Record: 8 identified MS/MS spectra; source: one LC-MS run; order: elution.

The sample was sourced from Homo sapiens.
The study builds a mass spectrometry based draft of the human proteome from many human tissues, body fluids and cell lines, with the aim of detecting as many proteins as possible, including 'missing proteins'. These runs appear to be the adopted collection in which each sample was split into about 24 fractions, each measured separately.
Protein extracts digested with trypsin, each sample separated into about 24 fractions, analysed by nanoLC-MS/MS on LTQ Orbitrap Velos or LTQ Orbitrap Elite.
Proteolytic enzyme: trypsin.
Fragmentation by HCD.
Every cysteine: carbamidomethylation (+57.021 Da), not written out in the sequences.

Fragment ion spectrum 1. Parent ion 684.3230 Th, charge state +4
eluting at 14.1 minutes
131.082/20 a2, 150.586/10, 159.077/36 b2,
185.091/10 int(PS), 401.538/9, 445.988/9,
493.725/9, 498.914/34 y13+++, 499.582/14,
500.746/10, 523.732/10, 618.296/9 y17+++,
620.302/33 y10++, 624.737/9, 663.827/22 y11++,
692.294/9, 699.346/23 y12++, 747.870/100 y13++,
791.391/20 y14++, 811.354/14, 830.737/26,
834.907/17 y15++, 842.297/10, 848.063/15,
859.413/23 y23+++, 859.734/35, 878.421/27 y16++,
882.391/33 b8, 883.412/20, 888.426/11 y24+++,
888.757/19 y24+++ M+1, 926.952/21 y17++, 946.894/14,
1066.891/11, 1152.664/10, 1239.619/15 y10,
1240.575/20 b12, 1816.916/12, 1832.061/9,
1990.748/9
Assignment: ASSSYRETPSSSPASPQETRQHESK - fairly confident

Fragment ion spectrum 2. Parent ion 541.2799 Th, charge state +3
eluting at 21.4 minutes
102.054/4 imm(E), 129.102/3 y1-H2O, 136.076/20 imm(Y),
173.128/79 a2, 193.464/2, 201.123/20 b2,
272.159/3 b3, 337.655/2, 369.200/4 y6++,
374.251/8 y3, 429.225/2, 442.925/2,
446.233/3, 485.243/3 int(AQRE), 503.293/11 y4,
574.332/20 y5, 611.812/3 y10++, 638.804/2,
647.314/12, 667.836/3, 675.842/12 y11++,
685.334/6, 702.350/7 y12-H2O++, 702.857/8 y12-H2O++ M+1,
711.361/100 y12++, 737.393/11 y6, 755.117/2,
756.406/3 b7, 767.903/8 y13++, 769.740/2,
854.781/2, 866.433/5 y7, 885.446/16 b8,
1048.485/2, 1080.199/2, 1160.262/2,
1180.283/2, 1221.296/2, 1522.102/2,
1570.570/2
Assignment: SLAQREAEYAEARK - confident

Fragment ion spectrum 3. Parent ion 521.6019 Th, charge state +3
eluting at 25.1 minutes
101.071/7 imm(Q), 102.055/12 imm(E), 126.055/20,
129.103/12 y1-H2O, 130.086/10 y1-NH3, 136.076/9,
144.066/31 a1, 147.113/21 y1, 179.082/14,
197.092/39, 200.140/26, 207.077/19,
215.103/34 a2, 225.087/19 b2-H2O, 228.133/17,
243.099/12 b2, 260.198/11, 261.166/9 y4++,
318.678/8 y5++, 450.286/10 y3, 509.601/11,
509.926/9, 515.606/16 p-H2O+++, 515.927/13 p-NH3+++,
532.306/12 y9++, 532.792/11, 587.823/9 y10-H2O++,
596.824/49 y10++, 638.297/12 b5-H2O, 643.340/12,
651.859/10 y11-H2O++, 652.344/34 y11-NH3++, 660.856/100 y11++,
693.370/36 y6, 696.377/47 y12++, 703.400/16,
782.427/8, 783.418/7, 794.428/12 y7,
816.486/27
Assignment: (+42.01)-EAQERLTGDAFRK - confident

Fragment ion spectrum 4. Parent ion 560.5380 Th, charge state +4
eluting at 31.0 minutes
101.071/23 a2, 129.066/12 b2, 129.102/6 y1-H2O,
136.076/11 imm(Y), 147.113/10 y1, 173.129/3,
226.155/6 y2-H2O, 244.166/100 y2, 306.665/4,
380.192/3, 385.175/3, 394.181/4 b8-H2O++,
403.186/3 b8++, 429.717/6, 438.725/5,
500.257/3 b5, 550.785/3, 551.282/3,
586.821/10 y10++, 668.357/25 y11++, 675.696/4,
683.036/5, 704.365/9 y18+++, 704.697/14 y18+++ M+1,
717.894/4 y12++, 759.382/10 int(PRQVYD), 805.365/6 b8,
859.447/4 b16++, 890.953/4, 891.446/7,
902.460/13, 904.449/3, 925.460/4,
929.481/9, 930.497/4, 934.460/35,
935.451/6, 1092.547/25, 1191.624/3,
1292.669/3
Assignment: GASQRGM(+15.99)TVYGLPRQVYDPK - fairly confident

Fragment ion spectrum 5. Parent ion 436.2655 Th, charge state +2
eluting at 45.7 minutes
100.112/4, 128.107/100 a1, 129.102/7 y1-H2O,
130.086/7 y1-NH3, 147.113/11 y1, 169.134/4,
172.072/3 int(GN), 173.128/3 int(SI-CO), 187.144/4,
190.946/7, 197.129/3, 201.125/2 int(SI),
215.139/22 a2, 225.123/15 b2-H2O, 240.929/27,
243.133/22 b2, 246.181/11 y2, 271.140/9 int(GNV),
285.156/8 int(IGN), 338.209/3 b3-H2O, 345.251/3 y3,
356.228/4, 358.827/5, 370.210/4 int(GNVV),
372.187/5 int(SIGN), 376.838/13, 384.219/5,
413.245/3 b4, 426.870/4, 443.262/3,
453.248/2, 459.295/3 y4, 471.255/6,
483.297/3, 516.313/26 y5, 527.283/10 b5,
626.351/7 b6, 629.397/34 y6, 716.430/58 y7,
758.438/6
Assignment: (+42.01)-ISIGNVVK - confident

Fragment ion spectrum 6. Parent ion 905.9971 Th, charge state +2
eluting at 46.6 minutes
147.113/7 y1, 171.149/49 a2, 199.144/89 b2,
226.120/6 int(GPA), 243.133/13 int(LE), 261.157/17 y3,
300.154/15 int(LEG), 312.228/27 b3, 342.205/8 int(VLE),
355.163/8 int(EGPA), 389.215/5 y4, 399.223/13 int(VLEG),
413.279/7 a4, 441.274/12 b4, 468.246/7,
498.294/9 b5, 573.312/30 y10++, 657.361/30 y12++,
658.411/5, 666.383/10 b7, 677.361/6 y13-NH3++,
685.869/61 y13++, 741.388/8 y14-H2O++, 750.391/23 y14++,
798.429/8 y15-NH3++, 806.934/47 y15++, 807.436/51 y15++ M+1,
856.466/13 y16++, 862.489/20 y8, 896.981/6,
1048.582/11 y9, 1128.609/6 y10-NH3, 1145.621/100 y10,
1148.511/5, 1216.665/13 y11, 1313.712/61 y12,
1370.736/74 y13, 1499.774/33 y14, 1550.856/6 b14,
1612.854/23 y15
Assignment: VVLEGPAPWGFRLQGGK - confident

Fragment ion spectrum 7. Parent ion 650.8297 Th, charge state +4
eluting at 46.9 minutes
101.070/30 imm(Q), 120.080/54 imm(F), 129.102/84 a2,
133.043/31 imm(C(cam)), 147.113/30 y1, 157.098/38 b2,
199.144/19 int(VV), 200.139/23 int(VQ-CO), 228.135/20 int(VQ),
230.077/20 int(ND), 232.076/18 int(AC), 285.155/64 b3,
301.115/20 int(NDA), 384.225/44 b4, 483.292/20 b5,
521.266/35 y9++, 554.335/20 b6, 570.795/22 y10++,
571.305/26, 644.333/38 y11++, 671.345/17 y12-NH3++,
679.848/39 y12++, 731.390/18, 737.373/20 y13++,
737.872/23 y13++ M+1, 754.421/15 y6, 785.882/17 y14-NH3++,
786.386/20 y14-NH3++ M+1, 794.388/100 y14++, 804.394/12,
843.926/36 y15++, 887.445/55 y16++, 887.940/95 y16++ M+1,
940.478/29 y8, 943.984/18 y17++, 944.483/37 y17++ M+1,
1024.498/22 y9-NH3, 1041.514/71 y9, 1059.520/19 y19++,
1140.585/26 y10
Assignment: GVQVVACLSVNDAFVTGEWGRAHK - confident

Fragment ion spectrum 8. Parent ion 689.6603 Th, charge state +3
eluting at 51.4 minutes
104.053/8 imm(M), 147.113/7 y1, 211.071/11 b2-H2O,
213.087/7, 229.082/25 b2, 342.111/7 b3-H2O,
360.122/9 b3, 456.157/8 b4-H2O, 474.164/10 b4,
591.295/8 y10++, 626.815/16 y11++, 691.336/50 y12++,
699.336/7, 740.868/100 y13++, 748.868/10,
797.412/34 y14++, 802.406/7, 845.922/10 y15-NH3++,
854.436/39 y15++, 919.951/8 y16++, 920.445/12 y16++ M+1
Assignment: (+42.01)-EGMNIVEAMERFGSRNGK - fairly confident